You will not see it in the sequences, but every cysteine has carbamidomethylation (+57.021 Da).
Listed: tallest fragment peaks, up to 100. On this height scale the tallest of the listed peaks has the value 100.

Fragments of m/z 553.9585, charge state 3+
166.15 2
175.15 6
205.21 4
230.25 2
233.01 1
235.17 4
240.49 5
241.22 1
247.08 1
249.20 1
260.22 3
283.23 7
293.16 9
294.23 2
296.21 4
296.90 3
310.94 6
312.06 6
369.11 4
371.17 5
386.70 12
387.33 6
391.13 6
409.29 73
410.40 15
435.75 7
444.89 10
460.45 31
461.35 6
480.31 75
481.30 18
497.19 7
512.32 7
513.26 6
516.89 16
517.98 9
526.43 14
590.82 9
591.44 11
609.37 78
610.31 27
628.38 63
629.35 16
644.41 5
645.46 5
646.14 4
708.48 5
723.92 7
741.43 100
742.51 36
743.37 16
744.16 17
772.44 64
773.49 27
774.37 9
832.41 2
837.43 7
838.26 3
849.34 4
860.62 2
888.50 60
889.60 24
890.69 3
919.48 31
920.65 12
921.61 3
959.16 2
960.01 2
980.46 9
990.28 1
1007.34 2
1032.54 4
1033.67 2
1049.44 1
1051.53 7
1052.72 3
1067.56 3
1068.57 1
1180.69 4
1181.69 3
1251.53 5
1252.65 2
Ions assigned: y1 = 175.15, y3^2 = 205.21, b6^2 = 371.17, y6^2 = 386.70, y3 = 409.29, y3 M+1 = 410.40, b7-18^2 = 435.75, b7^2 = 444.89, y7^2 = 460.45, y4 = 480.31, y4 M+1 = 481.30, b4-18 = 497.19, y8^2 = 516.89, b8^2 = 526.43, b9^2 = 590.82, y5 = 609.37, y5 M+1 = 610.31, b5 = 628.38, b5 M+1 = 629.35, b6 = 741.43, b6 M+1 = 742.51, y6 = 772.44, y6 M+1 = 773.49, b7 = 888.50, b7 M+1 = 889.60, y7 = 919.48, y7 M+1 = 920.65, y8 = 1032.54, b8 = 1051.53, b8 M+1 = 1052.72, b9 = 1180.69, b9 M+1 = 1181.69, b10 = 1251.53, b10 M+1 = 1252.65
Leading candidate: RQETIIFYEAPHR
Confidence: very high, 99%
PTMs: none
Theoretical neutral mass: 1658.8529 Da
Precursor mass error: +0.5 ppm
Matched intensity: 79%
Cleavages seen: 7 of 12
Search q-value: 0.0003
Protein: Ribosomal RNA small subunit methyltransferase I (rsmI, P37544)
Organism: Bacillus subtilis
Observed mass: 1658.854 Da

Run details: Sample species: Bacillus subtilis subsp. subtilis str. 168. Sample details: strain: 168; material: cells; medium: LB; extract: anti-FLAG affinity pull-down, in-gel tryptic digest. Protease: trypsin. Data acquired on Q Exactive Plus. Fragment m/z values are accurate only to about 0.5.